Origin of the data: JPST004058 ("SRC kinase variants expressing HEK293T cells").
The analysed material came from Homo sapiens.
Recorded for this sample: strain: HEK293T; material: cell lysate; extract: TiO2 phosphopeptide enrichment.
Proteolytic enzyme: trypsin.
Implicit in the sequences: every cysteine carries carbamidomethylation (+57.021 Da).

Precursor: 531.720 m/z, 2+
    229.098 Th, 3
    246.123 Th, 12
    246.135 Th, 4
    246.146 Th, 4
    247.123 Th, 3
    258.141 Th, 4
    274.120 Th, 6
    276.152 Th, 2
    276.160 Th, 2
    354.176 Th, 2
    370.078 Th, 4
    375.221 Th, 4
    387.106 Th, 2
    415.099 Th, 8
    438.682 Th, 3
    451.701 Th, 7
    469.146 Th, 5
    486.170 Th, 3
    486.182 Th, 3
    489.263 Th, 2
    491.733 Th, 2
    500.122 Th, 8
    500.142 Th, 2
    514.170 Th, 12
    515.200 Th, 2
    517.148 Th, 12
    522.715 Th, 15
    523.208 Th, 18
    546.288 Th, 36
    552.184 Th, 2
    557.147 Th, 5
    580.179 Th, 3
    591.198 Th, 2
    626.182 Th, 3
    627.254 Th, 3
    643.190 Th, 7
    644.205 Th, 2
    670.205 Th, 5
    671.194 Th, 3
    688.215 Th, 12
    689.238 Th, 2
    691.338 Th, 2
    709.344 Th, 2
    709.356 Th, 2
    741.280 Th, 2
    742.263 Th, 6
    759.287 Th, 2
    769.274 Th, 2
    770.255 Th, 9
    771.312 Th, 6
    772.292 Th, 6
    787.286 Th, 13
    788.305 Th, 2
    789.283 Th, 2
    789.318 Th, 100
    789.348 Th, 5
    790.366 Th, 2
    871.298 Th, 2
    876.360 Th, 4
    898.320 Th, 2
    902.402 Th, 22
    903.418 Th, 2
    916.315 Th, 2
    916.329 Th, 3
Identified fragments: 276.152 -> y2+ | 375.221 -> y3+ | 489.263 -> y4+ | 546.288 -> y5+ | 789.318 -> y6+ | 902.402 -> y7+ | 451.701 -> y7++ | 274.120 -> b2+ | 517.148 -> b3+ | 688.215 -> b5+ | 787.286 -> b6+ | 916.329 -> b7+ | 258.141 -> y2-H2O+ | 771.312 -> y6-H2O+ | 772.292 -> y6-NH3+ | 670.205 -> b5-H2O+ | 671.194 -> b5-NH3+ | 769.274 -> b6-H2O+ | 770.255 -> b6-NH3+ | 898.320 -> b7-H2O+ | 246.123 -> a2+ | 759.287 -> a6+ | 522.715 -> parent-H2O++ | 523.208 -> parent-NH3++ | 415.099 -> int. Y(ph)GN | 514.170 -> int. Y(ph)GNV
Likeliest peptide: CLY(ph)GNVEK
Certainty: firm, 99%
Mods: phosphorylation on Y3
Monoisotopic mass: 1061.4253 Da
Bonds covered: 7 of 7
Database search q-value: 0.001
Organism: Homo sapiens
Precursor neutral mass: 1061.425 Da
Residues the ladder does not order: none